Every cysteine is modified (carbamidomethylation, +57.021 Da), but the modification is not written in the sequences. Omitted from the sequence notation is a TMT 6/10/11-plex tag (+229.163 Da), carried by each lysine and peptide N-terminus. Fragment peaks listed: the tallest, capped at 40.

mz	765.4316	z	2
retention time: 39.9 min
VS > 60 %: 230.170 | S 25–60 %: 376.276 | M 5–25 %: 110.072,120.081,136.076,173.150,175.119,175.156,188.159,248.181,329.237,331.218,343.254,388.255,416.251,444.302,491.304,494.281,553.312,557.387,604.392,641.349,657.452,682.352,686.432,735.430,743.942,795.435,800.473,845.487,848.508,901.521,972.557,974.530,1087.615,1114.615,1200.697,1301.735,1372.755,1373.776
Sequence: WHELMLDK (high)
Modifications: only the fixed ones; Elemental formula: C65[13C]8H114N14[15N]2O17S; Error: +0.6 ppm; Matched intensity: 50%; Bond coverage: 7 of 7; Protein: Acid ceramidase (ASAH1, Q13510); Protein's organism: Homo sapiens; Observed mass: 1528.849 Da; Stretches of unproven order: none
Ions assigned: 230.170 is cleaved tag; 376.276 is y1; 110.072 is Imm-H; 416.251 is b1; 682.352 is b3; 848.508 is y5; 735.430 is y4; 604.392 is y3; 795.435 is b4; 388.255 is a1; 1114.615 is y7; 553.312 is b2; 491.304 is y2
Likely interfering peptide: TLLENTAITIGR/2 at m/z 765.95, with 175.119 is y1; 444.302 is b2; 557.387 is b3; 686.432 is b4; 800.473 is b5; 845.487 is y8; 901.521 is b6; 972.557 is b7; 974.530 is y9; 1087.615 is y10; 1200.697 is y11

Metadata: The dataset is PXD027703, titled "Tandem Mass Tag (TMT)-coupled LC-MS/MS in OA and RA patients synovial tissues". The biological material was derived from Homo sapiens. Proteolytic enzyme: trypsin. MS instrument: Q Exactive | fragmentation: HCD.